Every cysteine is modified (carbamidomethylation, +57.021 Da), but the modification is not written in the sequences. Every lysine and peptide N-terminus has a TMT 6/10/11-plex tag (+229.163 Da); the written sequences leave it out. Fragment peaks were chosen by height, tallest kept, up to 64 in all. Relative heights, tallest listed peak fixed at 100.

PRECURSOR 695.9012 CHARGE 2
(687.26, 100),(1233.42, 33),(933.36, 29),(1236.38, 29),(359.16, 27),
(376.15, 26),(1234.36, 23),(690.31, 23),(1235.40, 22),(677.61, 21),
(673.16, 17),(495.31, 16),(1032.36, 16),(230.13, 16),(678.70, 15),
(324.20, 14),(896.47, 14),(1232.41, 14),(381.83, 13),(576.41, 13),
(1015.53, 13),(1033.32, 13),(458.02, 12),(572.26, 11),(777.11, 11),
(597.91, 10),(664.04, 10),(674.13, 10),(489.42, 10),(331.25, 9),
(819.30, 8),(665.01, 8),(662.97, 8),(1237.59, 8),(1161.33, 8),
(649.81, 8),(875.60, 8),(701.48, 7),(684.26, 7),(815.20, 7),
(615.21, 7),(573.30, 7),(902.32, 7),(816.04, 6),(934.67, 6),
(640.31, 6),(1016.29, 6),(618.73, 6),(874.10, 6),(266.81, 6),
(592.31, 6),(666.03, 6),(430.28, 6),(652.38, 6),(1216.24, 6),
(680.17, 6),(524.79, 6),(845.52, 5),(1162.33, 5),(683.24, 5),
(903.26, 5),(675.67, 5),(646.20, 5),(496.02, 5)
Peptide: EVNENSLK
Assignment confidence: very high, 99%
Mods: only the fixed ones; Bond coverage: 7 of 7; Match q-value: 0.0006; Protein: T-cell activation inhibitor, mitochondrial (TCAIM, Q66JZ4); Taxon: Mus musculus; Neutral mass: 1389.788 Da
Annotated peaks:
331.25	a1
359.16	b1
376.15	y1
430.28	a2
458.02	b2
489.42	y2
572.26	b3
576.41	y3
683.24	b4-H2O
684.26	b4-NH3
687.26	precursor-H2O++
690.31	y4
701.48	b4
815.20	b5
819.30	y5
902.32	b6
933.36	y6
1015.53	b7 or y7-NH3
1032.36	y7
1033.32	y7 13C

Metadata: The study's record names Homo sapiens and Mus musculus. The sample: material: hippocampus; tmt channels: Ubqln2 knockout and wild type littermates mixed; method: TMT10-plex SPS-MS3, Orbitrap Fusion; fraction: 11. Digestion enzyme: trypsin. Fragmentation = CID. Expect fragment mass errors of up to 0.5 m/z.